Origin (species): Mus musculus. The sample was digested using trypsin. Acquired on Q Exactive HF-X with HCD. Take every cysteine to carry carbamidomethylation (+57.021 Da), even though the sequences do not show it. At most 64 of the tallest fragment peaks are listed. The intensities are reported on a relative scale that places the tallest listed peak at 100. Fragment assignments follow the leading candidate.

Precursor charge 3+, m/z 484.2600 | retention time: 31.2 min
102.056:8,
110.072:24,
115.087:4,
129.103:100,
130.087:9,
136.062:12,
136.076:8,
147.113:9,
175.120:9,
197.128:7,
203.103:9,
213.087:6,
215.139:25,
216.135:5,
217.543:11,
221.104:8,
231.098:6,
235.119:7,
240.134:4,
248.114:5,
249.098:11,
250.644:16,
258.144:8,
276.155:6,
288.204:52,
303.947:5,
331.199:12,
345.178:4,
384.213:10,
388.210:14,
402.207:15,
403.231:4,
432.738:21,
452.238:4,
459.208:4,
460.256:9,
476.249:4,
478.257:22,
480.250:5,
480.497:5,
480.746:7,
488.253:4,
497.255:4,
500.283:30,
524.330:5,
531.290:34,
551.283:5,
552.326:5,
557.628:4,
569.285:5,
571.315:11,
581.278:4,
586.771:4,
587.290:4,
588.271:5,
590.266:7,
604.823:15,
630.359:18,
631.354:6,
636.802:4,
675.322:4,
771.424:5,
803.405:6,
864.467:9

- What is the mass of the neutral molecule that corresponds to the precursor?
  Neutral mass: 1449.758 Da; formula: (m/z − 1.00728) × 3.

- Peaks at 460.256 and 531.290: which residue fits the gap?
  A difference of 71.034 is observed; it matches alanine (A), residue mass 71.037.

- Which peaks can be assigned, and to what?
  175.120 → y1 +R
460.256 → y4 +TSP
531.290 → y5 +A
630.359 → y6 +V
384.213 → y7 2+ +H
864.467 → y8 +P
432.738 → y8 2+
497.255 → y9 2+ +E
604.823 → y11 2+ +SK
488.253 → y9-H2O 2+
803.405 → b7-H2O
402.207 → b7-H2O 2+
452.238 → b8-NH3 2+
102.056 → a1
215.139 → a2
478.257 → prec-H2O 3+
345.178 → SKE internal
110.072 → H immonium

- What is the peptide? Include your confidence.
  ELSKEPHVATSPR
Probability correct: 0.99

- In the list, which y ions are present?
  y1, y4, y5, y6, y7, y8, y9 and y11.

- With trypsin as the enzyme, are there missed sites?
  Missed cleavage count: 1; located after K4.

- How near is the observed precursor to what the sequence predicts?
  The mass error is +0.4 ppm, as the calculated m/z is 484.2598.